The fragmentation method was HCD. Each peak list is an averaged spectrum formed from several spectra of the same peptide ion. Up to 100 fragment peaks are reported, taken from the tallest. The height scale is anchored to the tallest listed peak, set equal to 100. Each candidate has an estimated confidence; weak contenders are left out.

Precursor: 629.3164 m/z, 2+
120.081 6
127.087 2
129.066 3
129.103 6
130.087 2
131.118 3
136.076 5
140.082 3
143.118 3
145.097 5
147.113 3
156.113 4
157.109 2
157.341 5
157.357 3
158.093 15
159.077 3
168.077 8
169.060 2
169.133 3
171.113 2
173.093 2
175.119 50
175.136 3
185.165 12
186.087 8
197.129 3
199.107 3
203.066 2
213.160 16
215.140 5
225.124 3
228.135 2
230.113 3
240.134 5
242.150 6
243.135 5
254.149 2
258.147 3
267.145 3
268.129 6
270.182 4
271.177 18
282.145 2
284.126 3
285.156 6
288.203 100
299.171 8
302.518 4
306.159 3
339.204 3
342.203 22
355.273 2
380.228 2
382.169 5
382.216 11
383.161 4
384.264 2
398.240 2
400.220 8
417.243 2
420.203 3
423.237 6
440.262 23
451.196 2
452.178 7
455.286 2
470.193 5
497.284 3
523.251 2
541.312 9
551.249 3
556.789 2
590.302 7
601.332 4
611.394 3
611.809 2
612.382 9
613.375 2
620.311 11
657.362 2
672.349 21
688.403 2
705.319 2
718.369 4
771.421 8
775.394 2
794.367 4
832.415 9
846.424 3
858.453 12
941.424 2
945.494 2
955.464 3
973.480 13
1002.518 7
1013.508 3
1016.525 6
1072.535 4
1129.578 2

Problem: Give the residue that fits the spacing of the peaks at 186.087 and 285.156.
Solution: The interval measures 99.069 and matches valine (V), residue mass 99.068.

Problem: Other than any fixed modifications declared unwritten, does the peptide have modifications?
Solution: No modification to report.

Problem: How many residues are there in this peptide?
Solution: Peptide length = 12 residues.

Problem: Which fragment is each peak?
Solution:
175.12 y1
440.26 y4
541.31 y5
672.35 y6
771.42 y7
858.45 y8
973.48 y9
1072.54 y10
1129.58 y11
186.09 b2
285.16 b3
157.11 y1-H2O
423.24 y4-NH3
955.46 y9-H2O
168.08 b2-H2O
169.06 b2-NH3
267.15 b3-H2O
268.13 b3-NH3
382.17 b4-H2O
383.16 b4-NH3
470.19 b5-NH3
158.09 a2
620.31 precursor-H2O++

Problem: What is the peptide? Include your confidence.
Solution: QGVDSVMTPPAR (prob. 0.99)

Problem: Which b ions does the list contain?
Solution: b2 and b3.

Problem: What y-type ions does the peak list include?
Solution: y1, y4, y5, y6, y7, y8, y9, y10 and y11.

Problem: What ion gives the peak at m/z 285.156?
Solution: m/z 285.156 represents b3, namely the first 3 residues (QGV), charge 1+.